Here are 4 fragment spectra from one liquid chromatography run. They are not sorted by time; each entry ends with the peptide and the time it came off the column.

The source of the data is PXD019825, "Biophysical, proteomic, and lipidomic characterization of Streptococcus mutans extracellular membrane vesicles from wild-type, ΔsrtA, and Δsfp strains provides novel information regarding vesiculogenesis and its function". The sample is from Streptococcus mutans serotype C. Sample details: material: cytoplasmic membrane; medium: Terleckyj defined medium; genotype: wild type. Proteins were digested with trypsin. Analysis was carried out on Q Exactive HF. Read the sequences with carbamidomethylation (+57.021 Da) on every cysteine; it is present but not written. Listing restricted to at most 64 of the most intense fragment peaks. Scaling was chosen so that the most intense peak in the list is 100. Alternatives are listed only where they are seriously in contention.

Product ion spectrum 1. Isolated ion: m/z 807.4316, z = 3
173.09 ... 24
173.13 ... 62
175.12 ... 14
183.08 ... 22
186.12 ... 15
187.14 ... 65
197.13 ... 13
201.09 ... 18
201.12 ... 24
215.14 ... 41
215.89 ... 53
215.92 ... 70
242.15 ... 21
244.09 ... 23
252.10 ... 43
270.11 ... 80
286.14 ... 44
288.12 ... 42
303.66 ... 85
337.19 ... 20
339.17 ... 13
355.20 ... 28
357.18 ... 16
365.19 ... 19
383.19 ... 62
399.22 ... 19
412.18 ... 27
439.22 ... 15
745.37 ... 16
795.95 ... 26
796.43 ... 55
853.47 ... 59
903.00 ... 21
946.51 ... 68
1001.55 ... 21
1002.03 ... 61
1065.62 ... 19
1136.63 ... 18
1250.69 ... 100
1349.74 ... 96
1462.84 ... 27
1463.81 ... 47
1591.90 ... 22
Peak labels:
173.09 a(2)
173.13 internal-SI-CO
183.08 b(2)-H2O
201.09 b(2)
201.12 internal-SI
242.15 internal-IQ
244.09 internal-N(deam)GA
270.11 b(3)-H2O
288.12 b(3)
357.18 internal-N(deam)GAI
383.19 b(4)-H2O
439.22 y(3)
795.95 y(14)++
796.43 y(6)
853.47 y(15)++
903.00 y(16)++
946.51 y(17)++
1001.55 y(18)-H2O++
1002.03 y(18)-NH3++
1065.62 y(8)
1136.63 y(9)
1250.69 y(10)
1349.74 y(11)
1462.84 y(12)
Candidate sequences:
1) EASIQSVN(deam)GAIVNALRPFLYEK | 98%
Elution time: 129.1 minutes

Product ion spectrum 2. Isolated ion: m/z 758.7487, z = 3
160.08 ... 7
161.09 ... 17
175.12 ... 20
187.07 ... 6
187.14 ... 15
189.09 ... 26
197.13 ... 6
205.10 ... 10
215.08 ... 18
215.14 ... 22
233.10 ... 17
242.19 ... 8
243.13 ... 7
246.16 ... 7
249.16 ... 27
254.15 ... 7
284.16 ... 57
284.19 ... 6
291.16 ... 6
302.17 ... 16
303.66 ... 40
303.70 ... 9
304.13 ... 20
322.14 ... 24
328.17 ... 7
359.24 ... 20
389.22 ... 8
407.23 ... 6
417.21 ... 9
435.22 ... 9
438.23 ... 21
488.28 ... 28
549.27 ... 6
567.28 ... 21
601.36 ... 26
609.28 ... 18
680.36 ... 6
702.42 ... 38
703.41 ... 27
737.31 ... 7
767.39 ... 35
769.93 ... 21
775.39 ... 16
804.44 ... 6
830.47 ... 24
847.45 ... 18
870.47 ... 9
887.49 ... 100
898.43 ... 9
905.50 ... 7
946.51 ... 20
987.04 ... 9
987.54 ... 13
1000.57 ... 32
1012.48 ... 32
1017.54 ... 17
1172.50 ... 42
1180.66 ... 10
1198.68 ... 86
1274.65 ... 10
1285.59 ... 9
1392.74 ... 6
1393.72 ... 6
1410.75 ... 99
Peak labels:
161.09 a(2)
175.12 y(1)
187.14 internal-TI-CO
189.09 b(2)
197.13 internal-TI-H2O
215.14 internal-TI
242.19 internal-IK
243.13 internal-IE
246.16 y(2)
284.16 b(3)-H2O
302.17 b(3)
304.13 internal-YGT-H2O
322.14 internal-YGT
359.24 y(3)
407.23 y(7)-NH3++
435.22 internal-IYGT
438.23 internal-KPDP
488.28 y(4)
601.36 y(5)
702.42 y(6)
769.93 y(14)++
830.47 y(7)
847.45 b(8)-NH3
870.47 y(8)-NH3
887.49 y(8)
905.50 y(17)++
987.04 y(18)++
987.54 y(18)++ isotope
1000.57 y(9)
1180.66 y(11)-H2O
1198.68 y(11)
1274.65 b(12)
1392.74 y(13)-H2O
1393.72 y(13)-NH3
1410.75 y(13)
Candidate sequences:
1) TSIYGTIKPDPTLGQTIEIAR | 99%
Elution time: 79.4 minutes

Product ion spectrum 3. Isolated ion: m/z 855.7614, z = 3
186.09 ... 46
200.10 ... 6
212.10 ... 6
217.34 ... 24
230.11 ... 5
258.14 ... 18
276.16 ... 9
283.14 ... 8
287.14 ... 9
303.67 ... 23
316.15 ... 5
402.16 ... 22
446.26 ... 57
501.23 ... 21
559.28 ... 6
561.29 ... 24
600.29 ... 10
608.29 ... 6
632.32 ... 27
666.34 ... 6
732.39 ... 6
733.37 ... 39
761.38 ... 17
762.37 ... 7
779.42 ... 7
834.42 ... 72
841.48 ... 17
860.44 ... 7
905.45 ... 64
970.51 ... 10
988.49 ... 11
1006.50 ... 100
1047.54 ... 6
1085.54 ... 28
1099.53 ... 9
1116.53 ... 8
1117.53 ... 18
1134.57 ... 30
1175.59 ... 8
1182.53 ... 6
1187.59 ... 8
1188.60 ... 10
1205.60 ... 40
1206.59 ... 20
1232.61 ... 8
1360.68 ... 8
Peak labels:
186.09 b(2)
200.10 internal-QA
212.10 internal-QT-H2O
230.11 internal-QT
258.14 y(2)-H2O
276.16 y(2)
287.14 b(3)
316.15 internal-TDV
402.16 b(4)
446.26 y(4)
501.23 b(5)
559.28 y(11)-NH3++
561.29 y(5)
600.29 b(6)
608.29 b(11)-NH3++
632.32 y(6)
733.37 y(7)
834.42 y(8)
841.48 b(8)
905.45 y(9)
970.51 b(9)
988.49 y(10)-H2O
1006.50 y(10)
1085.54 b(10)
1117.53 y(11)-NH3
1134.57 y(11)
1187.59 y(12)-H2O
1188.60 y(12)-H2O isotope
1205.60 y(12)
1232.61 b(11)
1360.68 b(12)
Candidate sequences:
1) NATDVVKLEDFQAQTATTADGIEK | 99%
Elution time: 74.6 minutes

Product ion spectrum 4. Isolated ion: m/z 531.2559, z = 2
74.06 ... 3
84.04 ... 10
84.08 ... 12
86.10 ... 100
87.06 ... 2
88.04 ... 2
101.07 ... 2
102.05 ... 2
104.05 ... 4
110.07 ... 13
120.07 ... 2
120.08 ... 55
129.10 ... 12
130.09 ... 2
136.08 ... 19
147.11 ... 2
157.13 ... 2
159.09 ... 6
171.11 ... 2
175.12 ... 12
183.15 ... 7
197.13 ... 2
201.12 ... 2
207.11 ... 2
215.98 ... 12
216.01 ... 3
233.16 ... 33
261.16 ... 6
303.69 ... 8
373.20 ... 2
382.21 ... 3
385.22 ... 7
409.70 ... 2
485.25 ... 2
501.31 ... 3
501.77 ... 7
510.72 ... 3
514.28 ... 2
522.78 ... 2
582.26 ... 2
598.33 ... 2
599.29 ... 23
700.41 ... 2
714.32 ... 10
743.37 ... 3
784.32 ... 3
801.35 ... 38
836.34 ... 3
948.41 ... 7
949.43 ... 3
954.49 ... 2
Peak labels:
86.10 imm(L/I)
87.06 imm(N)
120.08 imm(F)
136.08 imm(Y)
175.12 y(1)
233.16 a(2)
261.16 b(2)
485.25 y(3)
582.26 y(4)-NH3
599.29 y(4)
714.32 y(5)
784.32 y(6)-NH3
801.35 y(6)
948.41 y(7)
Candidate sequences:
1) LFSN(deam)NYFR | 99%
Elution time: 65.8 minutes